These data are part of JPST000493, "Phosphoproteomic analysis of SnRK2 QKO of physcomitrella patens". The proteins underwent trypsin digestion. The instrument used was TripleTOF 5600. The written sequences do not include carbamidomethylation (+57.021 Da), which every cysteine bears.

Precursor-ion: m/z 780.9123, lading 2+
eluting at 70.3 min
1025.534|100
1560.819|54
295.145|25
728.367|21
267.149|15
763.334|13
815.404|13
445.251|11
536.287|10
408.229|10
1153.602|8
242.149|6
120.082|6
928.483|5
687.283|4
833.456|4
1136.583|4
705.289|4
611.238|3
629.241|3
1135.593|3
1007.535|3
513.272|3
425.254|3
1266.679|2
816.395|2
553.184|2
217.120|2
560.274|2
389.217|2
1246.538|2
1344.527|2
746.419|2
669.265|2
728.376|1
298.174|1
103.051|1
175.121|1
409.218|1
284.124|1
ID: FFIQPLSPADAAQR - firm
PTMs: none
Chemical formula: C72H109N19O20
Intensity explained: 86%
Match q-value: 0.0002
Observed mass: 1559.810 Da
Annotation: y1 = 175.121, y4 = 445.251, y5 = 560.274, y7 = 728.367, y8 = 815.404, y9 = 928.483, y10 = 1025.534, y10^2 = 513.272, y11 = 1153.602, y12 = 1266.679, b2 = 295.145, b3 = 408.229, b4 = 536.287, b6 = 746.419, b7 = 833.456, y10-H2O = 1007.535, y11-H2O = 1135.593, a2 = 267.149, p = 1560.819, internal-IQ = 242.149, internal-PAD = 284.124, internal-PLS = 298.174, internal-FIQ = 389.217, imm(F) = 120.082